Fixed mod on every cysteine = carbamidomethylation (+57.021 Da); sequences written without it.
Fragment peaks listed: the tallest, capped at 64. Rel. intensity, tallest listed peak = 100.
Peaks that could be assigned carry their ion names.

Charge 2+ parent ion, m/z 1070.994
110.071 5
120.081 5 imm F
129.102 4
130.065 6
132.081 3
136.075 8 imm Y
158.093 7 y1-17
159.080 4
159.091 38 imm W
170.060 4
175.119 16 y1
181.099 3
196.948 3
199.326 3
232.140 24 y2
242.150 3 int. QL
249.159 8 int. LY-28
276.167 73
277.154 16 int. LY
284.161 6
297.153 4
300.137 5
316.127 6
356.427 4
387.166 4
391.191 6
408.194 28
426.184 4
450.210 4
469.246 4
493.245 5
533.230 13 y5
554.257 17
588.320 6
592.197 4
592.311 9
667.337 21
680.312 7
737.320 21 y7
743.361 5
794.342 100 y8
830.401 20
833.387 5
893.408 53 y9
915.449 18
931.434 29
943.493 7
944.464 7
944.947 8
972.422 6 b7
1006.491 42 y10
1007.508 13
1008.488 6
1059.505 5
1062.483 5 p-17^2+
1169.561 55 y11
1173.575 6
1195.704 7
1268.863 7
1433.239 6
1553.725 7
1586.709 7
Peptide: (+42.01)-CLWNDQLYLVGGFGEDGR, firm, 99%
Calculated monoisotopic mass: 2139.9684 Da
Taxon: Homo sapiens

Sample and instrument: Source species: Homo sapiens. Method used for fragmentation: HCD.